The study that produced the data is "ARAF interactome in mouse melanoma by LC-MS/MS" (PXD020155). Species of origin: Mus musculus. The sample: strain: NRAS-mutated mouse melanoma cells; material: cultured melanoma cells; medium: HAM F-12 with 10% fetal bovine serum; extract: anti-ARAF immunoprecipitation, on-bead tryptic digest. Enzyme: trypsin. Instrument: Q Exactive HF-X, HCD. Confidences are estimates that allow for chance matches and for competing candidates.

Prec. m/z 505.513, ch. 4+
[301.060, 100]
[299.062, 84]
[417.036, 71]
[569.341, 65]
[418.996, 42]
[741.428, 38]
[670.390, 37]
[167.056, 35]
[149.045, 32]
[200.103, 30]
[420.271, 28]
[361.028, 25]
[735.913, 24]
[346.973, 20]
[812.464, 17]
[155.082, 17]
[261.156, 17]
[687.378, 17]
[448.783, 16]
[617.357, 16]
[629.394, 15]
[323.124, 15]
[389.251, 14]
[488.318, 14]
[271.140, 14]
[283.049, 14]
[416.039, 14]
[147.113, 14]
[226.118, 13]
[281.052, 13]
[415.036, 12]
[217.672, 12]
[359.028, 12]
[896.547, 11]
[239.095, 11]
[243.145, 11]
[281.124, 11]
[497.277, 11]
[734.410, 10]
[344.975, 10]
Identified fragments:
147.113,y1
243.145,y2-H2O
261.156,y2
281.124,b2
389.251,y3
488.318,y4
617.357,y5
670.390,y6-H2O
Peptide matches:
1. (+42.01)-THFNKGPSYGLSAEVKNK (0.90)
Cleavages seen: 6 of 17
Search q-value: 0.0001
Probably co-isolated: GAAAATPSLPR, 2+, precursor 506.28. Ions: b3 200.103, b4 271.140, y5 569.341, y7 741.428, y8 812.464